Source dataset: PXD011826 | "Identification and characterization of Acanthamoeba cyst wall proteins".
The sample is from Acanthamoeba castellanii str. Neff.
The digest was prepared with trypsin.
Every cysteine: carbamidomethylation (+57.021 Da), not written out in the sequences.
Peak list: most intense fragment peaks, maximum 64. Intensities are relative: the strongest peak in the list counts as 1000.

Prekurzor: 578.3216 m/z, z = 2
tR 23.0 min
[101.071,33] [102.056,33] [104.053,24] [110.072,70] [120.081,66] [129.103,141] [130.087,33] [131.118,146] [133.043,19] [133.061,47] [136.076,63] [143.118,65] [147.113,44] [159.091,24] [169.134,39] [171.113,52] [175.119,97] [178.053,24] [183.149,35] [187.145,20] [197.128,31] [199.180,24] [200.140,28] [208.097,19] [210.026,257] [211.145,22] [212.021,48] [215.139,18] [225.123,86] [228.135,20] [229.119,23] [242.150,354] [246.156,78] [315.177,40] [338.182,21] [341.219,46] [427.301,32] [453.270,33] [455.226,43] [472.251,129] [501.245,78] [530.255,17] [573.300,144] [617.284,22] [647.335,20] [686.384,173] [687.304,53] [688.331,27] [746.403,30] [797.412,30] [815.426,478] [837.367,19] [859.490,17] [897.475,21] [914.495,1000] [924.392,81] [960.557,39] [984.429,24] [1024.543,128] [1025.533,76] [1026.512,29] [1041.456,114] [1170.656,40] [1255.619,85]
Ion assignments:
ion	m/z
y1 +R	175.119
y2 +A	246.156
y4 +PE	472.251
y5 +T	573.300
y6 +L	686.384
y7 +E	815.426
y8 +V	914.495
b2 +IQ	242.150
b3 +V	341.219
y4-NH3	455.226
y7-H2O	797.412
y8-NH3	897.475
y9-H2O	1024.543
y9-NH3	1025.533
b2-NH3	225.123
internal LT-CO	187.145
internal LT-H2O	197.128
internal QV-CO	200.140
internal LT	215.139
internal QV	228.135
internal VE	229.119
imm(Q)	101.071
imm(E)	102.056
Call: IQVELTPEAR (prob. 99%)
Molecular formula: C50H86N14O17
Calculated monoisotopic mass: 1154.6295 Da
Precursor error: -0.8 ppm
Intensity explained: 60%
Bonds covered: 7 of 9
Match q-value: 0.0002
Source protein: ATPase with chaperone activity, putative (ACA1_369850, L8GZ67)
Species: Acanthamoeba castellanii
Stretches of unproven order: I1-Q2, P7-E8